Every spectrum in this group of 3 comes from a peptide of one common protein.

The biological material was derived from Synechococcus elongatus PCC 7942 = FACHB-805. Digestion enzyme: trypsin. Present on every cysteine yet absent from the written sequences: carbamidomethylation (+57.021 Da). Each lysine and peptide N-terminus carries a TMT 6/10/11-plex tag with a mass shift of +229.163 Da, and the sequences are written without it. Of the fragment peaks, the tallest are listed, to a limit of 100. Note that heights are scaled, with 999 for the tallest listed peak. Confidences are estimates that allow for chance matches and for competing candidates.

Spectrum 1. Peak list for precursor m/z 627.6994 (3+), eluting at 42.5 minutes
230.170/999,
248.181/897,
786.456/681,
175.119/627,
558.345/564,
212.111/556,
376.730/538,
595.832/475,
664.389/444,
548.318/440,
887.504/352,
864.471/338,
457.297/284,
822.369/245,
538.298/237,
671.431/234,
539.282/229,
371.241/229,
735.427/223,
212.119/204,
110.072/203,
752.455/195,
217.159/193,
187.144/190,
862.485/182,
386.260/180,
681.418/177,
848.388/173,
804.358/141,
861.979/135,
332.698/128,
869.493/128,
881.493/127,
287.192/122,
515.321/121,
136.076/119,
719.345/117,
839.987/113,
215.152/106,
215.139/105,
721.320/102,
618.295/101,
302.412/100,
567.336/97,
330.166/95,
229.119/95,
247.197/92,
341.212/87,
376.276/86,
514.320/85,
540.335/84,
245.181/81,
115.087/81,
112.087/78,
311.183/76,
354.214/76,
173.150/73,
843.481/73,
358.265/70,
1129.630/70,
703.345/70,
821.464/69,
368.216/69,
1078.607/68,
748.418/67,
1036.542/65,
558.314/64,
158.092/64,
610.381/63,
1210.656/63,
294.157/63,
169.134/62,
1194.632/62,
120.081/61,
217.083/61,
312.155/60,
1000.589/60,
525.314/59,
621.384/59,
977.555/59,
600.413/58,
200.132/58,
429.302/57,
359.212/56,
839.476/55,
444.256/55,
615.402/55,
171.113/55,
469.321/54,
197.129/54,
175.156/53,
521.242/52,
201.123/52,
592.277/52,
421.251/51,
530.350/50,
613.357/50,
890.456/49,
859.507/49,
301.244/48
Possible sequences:
1. GVATIDTIEAPGRPVR | 99%
Fragment ions: 230.170 = whole tag, 786.456 = b6, 175.119 = y1, 558.345 = b4, 376.730 = y7++, 664.389 = y6-NH3, 548.318 = y10++, 887.504 = b7, 864.471 = y8-NH3, 457.297 = b3, 671.431 = b5, 371.241 = y3, 735.427 = y7-NH3, 752.455 = y7, 187.144 = internal TI-CO, 386.260 = b2, 681.418 = y6, 332.698 = y6-NH3++, 869.493 = b7-H2O, 881.493 = y8, 287.192 = b1, 215.139 = internal TI, 567.336 = y5-NH3, 330.166 = internal TID, 229.119 = internal ID, 341.212 = y6++, 540.335 = b4-H2O, 112.087 = immonium R-NH3, 311.183 = internal PGR, 354.214 = y3-NH3, 358.265 = a2, 1129.630 = b9, 368.216 = y7-NH3++, 1078.607 = y10-NH3, 748.418 = y14++, 158.092 = y1-NH3, 1210.656 = y11, 169.134 = internal PV-CO, 217.083 = internal DT, 312.155 = internal TID-H2O, 1000.589 = b8, 977.555 = y9-NH3, 429.302 = a3, 171.113 = internal VA, 197.129 = internal PV, 201.123 = internal ID-CO, 530.350 = a4, 859.507 = a7

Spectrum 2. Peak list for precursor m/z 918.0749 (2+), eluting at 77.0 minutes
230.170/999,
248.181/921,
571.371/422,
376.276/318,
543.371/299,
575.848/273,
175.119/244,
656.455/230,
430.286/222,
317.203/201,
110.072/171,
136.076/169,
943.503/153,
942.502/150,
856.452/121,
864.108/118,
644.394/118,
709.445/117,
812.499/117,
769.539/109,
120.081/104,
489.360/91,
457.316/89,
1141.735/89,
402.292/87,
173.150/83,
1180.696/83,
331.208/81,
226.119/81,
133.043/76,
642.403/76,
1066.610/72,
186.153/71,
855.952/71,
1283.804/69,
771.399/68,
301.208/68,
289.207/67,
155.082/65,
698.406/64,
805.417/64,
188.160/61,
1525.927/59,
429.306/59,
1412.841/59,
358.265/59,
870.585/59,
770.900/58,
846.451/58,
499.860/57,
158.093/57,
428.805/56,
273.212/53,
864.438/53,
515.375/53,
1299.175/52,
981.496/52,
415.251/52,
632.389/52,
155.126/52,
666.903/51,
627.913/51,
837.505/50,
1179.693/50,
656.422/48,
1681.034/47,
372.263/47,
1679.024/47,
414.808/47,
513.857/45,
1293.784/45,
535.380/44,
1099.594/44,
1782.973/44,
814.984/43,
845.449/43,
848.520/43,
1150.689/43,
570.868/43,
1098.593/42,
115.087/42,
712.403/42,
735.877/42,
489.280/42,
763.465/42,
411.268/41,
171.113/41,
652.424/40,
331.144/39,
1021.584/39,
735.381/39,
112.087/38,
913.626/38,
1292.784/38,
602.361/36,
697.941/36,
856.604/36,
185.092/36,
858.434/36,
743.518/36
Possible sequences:
1. SILLLTQQGYIK | 99%
Fragment ions: 230.170 = whole tag, 376.276 = y1, 543.371 = b3, 656.455 = b4, 430.286 = b2, 317.203 = b1, 136.076 = immonium Y, 709.445 = y4, 769.539 = b5, 489.360 = y2, 402.292 = a2, 1066.610 = y7, 289.207 = a1, 358.265 = y1-H2O, 870.585 = b6, 515.375 = a3, 837.505 = y5, 1179.693 = y8, 1293.784 = y9 M+1, 652.424 = y3, 1292.784 = y9

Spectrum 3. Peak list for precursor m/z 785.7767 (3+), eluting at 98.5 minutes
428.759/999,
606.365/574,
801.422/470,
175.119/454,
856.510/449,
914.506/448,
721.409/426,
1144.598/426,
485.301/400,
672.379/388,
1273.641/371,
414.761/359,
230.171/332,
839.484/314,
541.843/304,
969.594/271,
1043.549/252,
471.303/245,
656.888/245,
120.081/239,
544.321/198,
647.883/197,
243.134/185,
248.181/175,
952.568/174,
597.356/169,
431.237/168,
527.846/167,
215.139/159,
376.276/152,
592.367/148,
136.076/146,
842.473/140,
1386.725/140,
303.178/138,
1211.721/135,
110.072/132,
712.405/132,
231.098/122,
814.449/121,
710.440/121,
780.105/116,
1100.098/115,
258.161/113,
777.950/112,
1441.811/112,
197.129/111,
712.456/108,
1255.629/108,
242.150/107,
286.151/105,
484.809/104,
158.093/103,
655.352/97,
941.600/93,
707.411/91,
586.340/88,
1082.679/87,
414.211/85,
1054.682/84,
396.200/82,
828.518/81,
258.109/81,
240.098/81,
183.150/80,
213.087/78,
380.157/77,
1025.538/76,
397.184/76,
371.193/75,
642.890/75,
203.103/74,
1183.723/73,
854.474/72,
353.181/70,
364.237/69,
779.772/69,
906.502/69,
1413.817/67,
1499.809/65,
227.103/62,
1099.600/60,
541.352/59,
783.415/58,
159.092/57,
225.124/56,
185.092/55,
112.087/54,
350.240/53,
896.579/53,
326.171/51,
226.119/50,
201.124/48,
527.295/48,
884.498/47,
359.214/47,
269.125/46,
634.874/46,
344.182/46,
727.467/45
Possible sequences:
1. ERVLEIIETELEQLQQR | 99%
Fragment ions: 428.759 = b5++, 606.365 = b8++, 801.422 = y6, 175.119 = y1, 856.510 = b5, 914.506 = y7, 721.409 = b10++, 1144.598 = y9, 485.301 = b6++, 672.379 = y5, 1273.641 = y10, 230.171 = whole tag, 839.484 = b5-NH3, 541.843 = b7++, 969.594 = b6, 1043.549 = y8, 656.888 = b9++, 544.321 = y4, 647.883 = b9-H2O++, 243.134 = internal LE, 952.568 = b6-NH3, 597.356 = b3-NH3, 431.237 = y3, 215.139 = internal LE-CO, 842.473 = b12++, 1386.725 = y11, 303.178 = y2, 1211.721 = b8, 712.405 = b10-H2O++, 231.098 = internal ET, 710.440 = b4-NH3, 780.105 = precursor-NH3+++, 258.161 = b2++, 777.950 = b11++, 1441.811 = b10, 1255.629 = y10-H2O, 242.150 = internal QL, 286.151 = y2-NH3, 158.093 = y1-NH3, 655.352 = y5-NH3, 941.600 = a6, 1082.679 = b7, 414.211 = y3-NH3, 1054.682 = a7, 828.518 = a5, 258.109 = internal EQ, 240.098 = internal EQ-H2O, 213.087 = internal ET-H2O, 1025.538 = y8-H2O, 371.193 = internal LEQ, 203.103 = internal ET-CO, 1183.723 = a8, 353.181 = internal LEQ-H2O, 364.237 = b4++, 779.772 = precursor-H2O+++, 906.502 = b13++, 1413.817 = a10, 1499.809 = y12, 783.415 = y6-H2O, 225.124 = internal LE-H2O, 112.087 = immonium R-NH3, 326.171 = internal IET-H2O, 527.295 = y4-NH3, 359.214 = b1, 344.182 = internal IET, 727.467 = b4

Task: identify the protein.
DNA gyrase subunit A (gyrA, Q31RN3).

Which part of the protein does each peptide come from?
GVATIDTIEAPGRPVR (244-259), ERVLEIIETELEQLQQR (465-481), SILLLTQQGYIK (508-519).

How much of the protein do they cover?
45 of 856 residues (5%).